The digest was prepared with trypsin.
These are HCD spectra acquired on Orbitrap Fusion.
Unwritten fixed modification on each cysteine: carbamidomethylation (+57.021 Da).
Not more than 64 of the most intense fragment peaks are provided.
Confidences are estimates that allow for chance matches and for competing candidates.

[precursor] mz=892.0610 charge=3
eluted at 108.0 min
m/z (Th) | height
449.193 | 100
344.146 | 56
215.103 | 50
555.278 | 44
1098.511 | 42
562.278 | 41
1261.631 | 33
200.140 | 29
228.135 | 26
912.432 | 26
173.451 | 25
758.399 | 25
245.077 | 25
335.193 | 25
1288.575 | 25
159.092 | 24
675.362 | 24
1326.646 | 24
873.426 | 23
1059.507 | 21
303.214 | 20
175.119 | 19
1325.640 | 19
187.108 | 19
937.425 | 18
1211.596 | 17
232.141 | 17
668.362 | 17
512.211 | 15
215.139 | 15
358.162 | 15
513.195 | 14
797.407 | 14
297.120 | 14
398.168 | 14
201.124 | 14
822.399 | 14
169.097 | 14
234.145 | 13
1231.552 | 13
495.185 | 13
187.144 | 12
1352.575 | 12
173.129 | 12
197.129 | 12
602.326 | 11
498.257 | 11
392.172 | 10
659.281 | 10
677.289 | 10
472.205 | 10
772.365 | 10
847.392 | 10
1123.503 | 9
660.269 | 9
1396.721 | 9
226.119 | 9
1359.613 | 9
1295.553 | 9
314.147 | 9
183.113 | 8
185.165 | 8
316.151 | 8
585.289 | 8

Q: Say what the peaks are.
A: y1 +R 175.12, y2 +G 232.14, y3 +C 392.17, y4 +G 449.19, y5 +I 562.28, y6 +L 675.36, y7 +M(ox) 822.40, y8 +D 937.43, y9 +W 1123.50, y11 +GD 1295.55, y12 +G 1352.58, b3 +QGQ 314.15, b6 +TDF 677.29, b8 +IG 847.39, y7-CH4SO 758.40, y8-CH4SO 873.43, y9-CH4SO 1059.51, y11-CH4SO 1231.55, y12-CH4SO 1288.58, y13-CH4SO 1359.61, b3-NH3 297.12, b4-NH3 398.17, b5-H2O 512.21, b5-NH3 513.20, b6-H2O 659.28, b6-NH3 660.27, b7-H2O 772.37, internal GPA 226.12, imm. W 159.09

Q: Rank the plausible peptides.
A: QGQTDFIGYSGPAGGDWDM(ox)LIGCGR
Reliability: 0.99

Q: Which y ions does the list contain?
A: y1, y2, y3, y4, y5, y6, y7, y8, y9, y11 and y12.

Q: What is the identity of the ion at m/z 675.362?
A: m/z 675.362 = y6; the last 6 residues (LIGCGR), charge 1+.